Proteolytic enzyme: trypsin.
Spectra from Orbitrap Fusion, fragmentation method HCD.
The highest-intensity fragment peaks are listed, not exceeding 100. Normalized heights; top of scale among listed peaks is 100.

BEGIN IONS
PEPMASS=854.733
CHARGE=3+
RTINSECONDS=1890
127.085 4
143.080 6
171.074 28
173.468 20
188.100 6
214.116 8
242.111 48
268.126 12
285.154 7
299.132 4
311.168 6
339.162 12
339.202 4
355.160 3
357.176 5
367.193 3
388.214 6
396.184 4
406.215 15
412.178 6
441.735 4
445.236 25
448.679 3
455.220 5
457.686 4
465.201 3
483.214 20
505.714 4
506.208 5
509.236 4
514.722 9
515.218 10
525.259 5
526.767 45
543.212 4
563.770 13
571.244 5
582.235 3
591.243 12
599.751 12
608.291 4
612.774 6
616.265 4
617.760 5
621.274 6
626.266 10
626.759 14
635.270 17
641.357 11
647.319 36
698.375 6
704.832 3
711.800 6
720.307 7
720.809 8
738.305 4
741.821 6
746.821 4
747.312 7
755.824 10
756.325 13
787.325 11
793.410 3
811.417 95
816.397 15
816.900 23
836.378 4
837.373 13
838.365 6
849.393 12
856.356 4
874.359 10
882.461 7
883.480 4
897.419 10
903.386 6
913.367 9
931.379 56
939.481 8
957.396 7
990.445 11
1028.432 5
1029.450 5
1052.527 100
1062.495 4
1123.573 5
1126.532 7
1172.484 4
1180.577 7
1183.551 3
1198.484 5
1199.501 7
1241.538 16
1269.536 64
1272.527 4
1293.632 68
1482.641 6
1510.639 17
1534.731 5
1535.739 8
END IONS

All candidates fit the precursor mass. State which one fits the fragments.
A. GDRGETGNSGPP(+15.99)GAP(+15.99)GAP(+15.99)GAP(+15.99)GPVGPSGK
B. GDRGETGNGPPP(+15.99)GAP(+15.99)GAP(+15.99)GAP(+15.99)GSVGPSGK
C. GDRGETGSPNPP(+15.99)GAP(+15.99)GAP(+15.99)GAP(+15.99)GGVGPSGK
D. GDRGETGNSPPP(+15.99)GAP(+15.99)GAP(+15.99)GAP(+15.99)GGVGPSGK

Option A, GDRGETGNSGPP(+15.99)GAP(+15.99)GAP(+15.99)GAP(+15.99)GPVGPSGK.

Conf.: 0.90
Identified fragments: P(+15.99)G-CO internal (143.08), P(+15.99)G internal (171.07), y5-H2O++ (214.12), SGP internal (242.11), GPP(+15.99) internal (268.13), GAP(+15.99)G internal (299.13), GPVG internal (311.17), PP(+15.99)GA internal (339.16), SGPP(+15.99) internal (355.16), P(+15.99)GPV internal (367.19), y4+ (388.21), y9++ (406.22), P(+15.99)GAP(+15.99)G internal (412.18), y10++ (441.74), y5+ (445.24), P(+15.99)GAP(+15.99)GA internal (483.21), b11-H2O++ (505.71), b11-NH3++ (506.21), b11++ (514.72), b5+ (515.22), y12++ (526.77), b12++ (571.24), b13-NH3++ (591.24), b13++ (599.75), b6+ (616.27), b14-H2O++ (626.27), b14-NH3++ (626.76), b14++ (635.27), y7+ (641.36), y15++ (647.32), y8+ (698.38), b16-NH3++ (711.80), b16++ (720.31), b16++ M+1 (720.81), b17-H2O++ (746.82), b17-NH3++ (747.31), b17++ (755.82), b17++ M+1 (756.33), b8+ (787.33), y9-H2O+ (793.41), y9+ (811.42), y19++ (816.40), y19++ M+1 (816.90), b9-H2O+ (856.36), b9+ (874.36), y10+ (882.46), a10+ (903.39), b10-H2O+ (913.37), b10+ (931.38), y11+ (939.48), b11+ (1028.43), y12+ (1052.53), y13+ (1123.57), y14+ (1180.58), b13+ (1198.48), a14+ (1241.54), b14+ (1269.54), y15+ (1293.63), a17+ (1482.64), b17+ (1510.64), y18+ (1534.73), y18+ M+1 (1535.74)